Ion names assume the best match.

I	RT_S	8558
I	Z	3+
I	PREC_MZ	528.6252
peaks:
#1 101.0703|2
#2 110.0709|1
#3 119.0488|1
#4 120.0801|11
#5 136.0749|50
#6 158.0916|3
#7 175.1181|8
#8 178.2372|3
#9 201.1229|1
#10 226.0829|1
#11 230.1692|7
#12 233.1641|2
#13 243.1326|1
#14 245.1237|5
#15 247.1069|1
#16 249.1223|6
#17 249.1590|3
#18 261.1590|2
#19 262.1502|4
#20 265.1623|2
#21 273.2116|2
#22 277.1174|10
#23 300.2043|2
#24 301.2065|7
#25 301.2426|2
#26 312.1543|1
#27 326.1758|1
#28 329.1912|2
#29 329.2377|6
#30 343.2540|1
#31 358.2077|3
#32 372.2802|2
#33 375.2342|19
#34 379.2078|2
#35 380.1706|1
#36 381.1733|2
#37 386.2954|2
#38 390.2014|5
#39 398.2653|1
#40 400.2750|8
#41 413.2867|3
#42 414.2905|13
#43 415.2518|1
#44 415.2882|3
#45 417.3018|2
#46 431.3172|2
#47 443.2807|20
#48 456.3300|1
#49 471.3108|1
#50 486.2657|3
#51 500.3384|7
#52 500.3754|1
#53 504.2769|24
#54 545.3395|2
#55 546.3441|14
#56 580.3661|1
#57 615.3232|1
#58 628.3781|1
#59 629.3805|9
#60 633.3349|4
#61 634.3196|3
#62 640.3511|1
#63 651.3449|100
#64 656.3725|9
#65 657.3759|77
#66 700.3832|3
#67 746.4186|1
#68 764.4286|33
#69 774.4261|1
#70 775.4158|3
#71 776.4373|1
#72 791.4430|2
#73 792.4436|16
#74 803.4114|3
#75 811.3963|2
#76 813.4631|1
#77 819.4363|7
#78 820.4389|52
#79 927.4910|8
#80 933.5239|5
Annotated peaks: 101.0703 is immonium Q | 120.0801 is immonium F | 136.0749 is immonium Y | 158.0916 is y1-17 | 175.1181 is y1 | 201.1229 is internal LS | 230.1692 is intact tag | 233.1641 is internal IF-28 | 243.1326 is internal EL | 245.1237 is y2-17 | 249.1223 is internal FE-28 | 261.1590 is internal IF | 262.1502 is y2 | 273.2116 is a1 | 277.1174 is internal FE | 301.2065 is b1 | 326.1758 is y5(2+) | 358.2077 is y3-17 | 375.2342 is y3 | 386.2954 is a2 | 390.2014 is internal IFE | 414.2905 is b2 | 486.2657 is y4-18 | 504.2769 is y4 | 629.3805 is a4 | 633.3349 is y5-18 | 634.3196 is y5-17 | 640.3511 is b4-17 | 651.3449 is y5 | 657.3759 is b4 | 746.4186 is y6-18 | 764.4286 is y6 | 792.4436 is a5 | 803.4114 is b5-17 | 820.4389 is b5 | 927.4910 is y7 | 933.5239 is b6
Putative peptide: (+229.16)-AIDQYIFELSR
ID confidence: almost certain, 99%
PTMs: a TMT 6/10/11-plex tag on the N-terminus
Formula: C70[13C]4H115N16[15N]O21
Precursor mass error: -1.3 ppm
Share of listed intensity explained: 79%
Bonds covered: 9 of 10
Measured neutral mass: 1582.854 Da
Order taken from the database: D3-Q4

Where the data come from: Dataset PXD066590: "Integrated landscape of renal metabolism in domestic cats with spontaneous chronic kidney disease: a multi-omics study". The sample was obtained from Felis catus. Sample conditions: material: kidney medulla. The digestion used trypsin. Acquisition was done on Orbitrap Fusion Lumos.